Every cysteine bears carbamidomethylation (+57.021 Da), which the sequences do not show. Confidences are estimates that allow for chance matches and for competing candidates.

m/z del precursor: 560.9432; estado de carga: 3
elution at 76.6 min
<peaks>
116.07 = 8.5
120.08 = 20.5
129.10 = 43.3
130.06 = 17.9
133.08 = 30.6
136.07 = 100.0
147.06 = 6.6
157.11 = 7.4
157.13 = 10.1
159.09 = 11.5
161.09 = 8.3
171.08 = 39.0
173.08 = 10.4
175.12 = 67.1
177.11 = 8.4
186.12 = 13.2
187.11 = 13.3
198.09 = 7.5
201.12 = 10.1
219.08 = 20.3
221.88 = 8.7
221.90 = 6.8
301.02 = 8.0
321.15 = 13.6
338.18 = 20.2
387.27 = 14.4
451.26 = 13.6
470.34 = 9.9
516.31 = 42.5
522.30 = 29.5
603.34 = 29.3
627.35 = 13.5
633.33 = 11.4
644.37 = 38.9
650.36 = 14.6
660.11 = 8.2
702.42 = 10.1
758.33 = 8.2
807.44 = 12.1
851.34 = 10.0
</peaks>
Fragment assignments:
y_1: 175.12
y_3: 387.27
y_4: 516.31
y_5: 644.37
y_6: 807.44
y_1-H2O: 157.11
y_5-NH3: 627.35
a_2: 219.08
Y immonium: 136.07
Candidates, best first:
1) DMGKIEEAYQEVLR [90%]
Elemental formula: C72H117N19O25S | Mass error: -6.6 ppm | Explained intensity: 41% | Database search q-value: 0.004 | Species: Nitrospira moscoviensis | Neutral mass: 1679.808 Da | Order not shown by the fragments: D1-A8, V12-L13

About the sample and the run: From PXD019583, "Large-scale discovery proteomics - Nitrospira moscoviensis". The sample derives from Nitrospira moscoviensis. Conditions of this sample: run type: fraction series; strain: M-1; genome: NZ_CP011801.1; material: cells; medium: NOB mineral salts medium with nitrite; setting: membrane bioreactor, steady state; extract: soluble protein fraction, high pH reversed-phase fractionated; fraction: high pH fraction 4. Protein cleavage by trypsin. The data come from Q Exactive.